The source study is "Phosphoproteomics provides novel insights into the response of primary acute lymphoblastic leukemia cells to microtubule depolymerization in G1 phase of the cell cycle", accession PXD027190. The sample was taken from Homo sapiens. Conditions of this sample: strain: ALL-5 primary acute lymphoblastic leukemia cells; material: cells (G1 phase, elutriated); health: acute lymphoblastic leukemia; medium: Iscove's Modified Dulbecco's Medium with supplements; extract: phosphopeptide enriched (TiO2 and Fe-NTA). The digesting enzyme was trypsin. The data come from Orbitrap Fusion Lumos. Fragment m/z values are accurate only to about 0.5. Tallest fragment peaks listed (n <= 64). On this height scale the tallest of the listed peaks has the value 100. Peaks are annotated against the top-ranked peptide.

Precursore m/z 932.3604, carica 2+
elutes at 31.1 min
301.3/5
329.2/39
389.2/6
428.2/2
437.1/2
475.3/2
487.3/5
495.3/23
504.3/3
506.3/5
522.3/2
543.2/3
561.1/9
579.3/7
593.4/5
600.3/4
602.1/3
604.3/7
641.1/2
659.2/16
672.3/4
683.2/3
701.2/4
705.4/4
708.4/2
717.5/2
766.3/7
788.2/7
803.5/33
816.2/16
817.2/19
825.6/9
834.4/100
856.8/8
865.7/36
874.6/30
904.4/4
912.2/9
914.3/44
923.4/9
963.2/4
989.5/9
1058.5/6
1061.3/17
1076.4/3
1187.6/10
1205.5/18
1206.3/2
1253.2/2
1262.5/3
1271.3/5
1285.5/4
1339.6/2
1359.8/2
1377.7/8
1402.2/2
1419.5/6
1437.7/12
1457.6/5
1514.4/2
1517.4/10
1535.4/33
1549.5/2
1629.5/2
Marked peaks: [(522.3, "y5"), (579.3, "y6"), (1061.3, "y10"), (1271.3, "y12"), (1535.4, "y14"), (329.2, "b1"), (593.4, "b3"), (803.5, "b5"), (989.5, "b7"), (1285.5, "b9"), (1457.6, "b11"), (1629.5, "b13"), (389.2, "y4-18"), (561.1, "y6-18"), (963.2, "y10-98"), (1076.4, "y11-98"), (1437.7, "y14-98"), (1517.4, "y14-18"), (495.3, "b3-98"), (672.3, "b4-18"), (705.4, "b5-98"), (834.4, "b6-98"), (1058.5, "b8-98"), (1187.6, "b9-98"), (301.3, "a1"), (904.4, "a6"), (914.3, "y9-18 or b6-18"), (923.4, "precursor-18(2+)")]
Call: [TMT6plex]-VPS[Phospho]PLEGS[Phospho]EGDGDTD
Est. probability: 75%
Other contenders: [TMT6plex]-VPS[Phospho]PLEGSEGDGDT[Phospho]D 25%
Positional isomers that this scan does not fully resolve.
Protein match: Pseudouridylate synthase 1 homolog (PUS1, Q9Y606)
Protein positions: 413-427